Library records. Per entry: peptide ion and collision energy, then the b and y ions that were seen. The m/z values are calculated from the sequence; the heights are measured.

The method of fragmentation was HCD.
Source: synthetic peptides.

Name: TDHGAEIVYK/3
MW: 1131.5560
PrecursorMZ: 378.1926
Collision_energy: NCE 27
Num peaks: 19
147.113 69 y1
205.126 9 y3^2
217.082 4 b2
241.603 4 b5^2
261.668 4 y4^2
306.125 8 b6^2
310.176 100 y2
354.141 11 b3
409.245 83 y3
411.162 17 b4
458.748 6 y8^2
482.199 42 b5
516.261 9 y9^2
522.329 22 y4
611.242 99 b6
651.371 4 y5
724.326 21 b7
779.430 5 y7
823.394 2 b8

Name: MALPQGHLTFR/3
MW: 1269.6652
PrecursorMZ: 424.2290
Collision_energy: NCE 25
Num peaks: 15
175.119 1 y1
203.085 17 b2
316.169 3 b3
337.193 1 y5^2
365.703 1 y6^2
423.235 3 y3
429.733 4 y7^2
478.259 100 y8^2
534.801 20 y9^2
536.319 4 y4
570.320 7 y10^2
673.378 3 y5
730.399 13 y6
858.458 5 y7
955.511 7 y8

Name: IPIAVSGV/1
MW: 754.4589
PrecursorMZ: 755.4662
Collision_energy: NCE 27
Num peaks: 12
175.108 1 y2
211.144 35 b2
262.140 18 y3
324.228 23 b3
361.208 5 y4
395.265 100 b4
432.245 16 y5
494.334 97 b5
545.329 3 y6
581.366 34 b6
638.387 13 b7
642.382 34 y7

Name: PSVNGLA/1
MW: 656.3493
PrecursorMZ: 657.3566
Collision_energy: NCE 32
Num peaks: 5
185.092 95 b2
284.160 59 b3
398.203 100 b4
455.225 43 b5
568.309 61 b6

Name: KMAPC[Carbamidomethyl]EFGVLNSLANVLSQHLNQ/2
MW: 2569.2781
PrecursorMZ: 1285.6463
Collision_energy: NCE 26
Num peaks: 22
147.076 9 y1
331.180 12 b3
511.262 39 y4
639.321 12 y5
717.306 18 b6
726.353 54 y6
839.437 33 y7
864.374 25 b7
938.505 10 y8
1020.464 27 b9
1052.548 18 y9
1099.048 45 b20^2
1120.560 81 y20^2
1123.585 22 y10
1133.548 15 b10
1155.590 82 b21^2
1156.079 100 y21^2
1212.612 67 b22^2
1221.599 21 y22^2
1247.591 10 b11
1323.702 12 y12
1550.828 7 y14

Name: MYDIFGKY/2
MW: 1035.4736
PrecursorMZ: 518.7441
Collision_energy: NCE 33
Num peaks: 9
182.081 31 y1
295.111 25 b2
310.176 43 y2
367.198 65 y3
410.138 60 b3
514.266 82 y4
627.350 29 y5
742.377 100 y6
905.440 63 y7